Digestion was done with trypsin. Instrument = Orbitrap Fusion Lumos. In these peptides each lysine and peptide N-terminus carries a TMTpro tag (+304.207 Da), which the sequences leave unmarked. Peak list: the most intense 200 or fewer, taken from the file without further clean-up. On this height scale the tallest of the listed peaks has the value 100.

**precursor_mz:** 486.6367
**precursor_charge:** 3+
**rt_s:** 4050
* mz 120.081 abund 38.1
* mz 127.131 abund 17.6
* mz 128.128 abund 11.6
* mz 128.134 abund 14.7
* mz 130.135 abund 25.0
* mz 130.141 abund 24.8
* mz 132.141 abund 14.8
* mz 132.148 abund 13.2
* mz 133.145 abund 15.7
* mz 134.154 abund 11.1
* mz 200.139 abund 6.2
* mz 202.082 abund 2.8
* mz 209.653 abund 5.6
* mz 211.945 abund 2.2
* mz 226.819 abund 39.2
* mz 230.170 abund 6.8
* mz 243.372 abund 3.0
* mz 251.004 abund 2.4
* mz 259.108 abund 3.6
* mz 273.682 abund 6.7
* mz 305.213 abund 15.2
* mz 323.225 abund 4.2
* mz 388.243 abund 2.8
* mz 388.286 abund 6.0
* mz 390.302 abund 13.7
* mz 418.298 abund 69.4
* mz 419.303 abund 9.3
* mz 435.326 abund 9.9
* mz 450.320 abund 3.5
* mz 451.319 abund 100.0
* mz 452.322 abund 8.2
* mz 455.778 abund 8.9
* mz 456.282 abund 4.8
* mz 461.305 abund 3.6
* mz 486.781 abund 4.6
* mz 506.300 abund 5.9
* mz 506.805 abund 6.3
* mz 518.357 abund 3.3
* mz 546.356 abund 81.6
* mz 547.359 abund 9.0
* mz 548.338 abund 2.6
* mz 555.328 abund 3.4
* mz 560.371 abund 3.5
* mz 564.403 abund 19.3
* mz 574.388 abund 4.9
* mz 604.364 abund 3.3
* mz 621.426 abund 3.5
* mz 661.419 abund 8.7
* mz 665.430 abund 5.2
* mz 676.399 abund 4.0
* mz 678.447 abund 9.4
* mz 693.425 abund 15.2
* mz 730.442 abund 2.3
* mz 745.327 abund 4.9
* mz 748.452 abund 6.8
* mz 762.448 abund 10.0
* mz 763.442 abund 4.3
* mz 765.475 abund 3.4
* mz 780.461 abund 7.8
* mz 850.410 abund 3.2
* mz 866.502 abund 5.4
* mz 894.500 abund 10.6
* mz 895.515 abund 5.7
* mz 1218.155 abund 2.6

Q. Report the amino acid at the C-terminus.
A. Lysine (K).

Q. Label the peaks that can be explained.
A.
451.319  y1 +K
564.403  y2 +I
678.447  y3 +N
765.475  y4 +S
418.298  b1 +I
546.356  b2 +Q
693.425  b3 +F
780.461  b4 +S
894.500  b5 +N
661.419  y3-NH3
748.452  y4-NH3
895.515  y5-NH3
676.399  b3-NH3
762.448  b4-H2O
390.302  a1
518.357  a2
665.430  a3
866.502  a5
202.082  internal-SN
120.081  immonium F
305.213  whole tag
127.131  reporter
128.128  reporter
128.134  reporter
130.135  reporter
130.141  reporter
132.141  reporter
132.148  reporter
133.145  reporter
134.154  reporter
419.303  b1 M+1
452.322  y1 M+1
547.359  b2 M+1

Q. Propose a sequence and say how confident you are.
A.
1. IQFSNIK [secure]

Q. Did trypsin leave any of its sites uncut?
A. None present.

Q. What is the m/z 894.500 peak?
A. m/z 894.500 is assigned as b5, that is, the first 5 residues (IQFSN), charge 1+.

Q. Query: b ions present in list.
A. b1, b2, b3, b4 and b5.

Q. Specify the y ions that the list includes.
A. y1, y2, y3 and y4.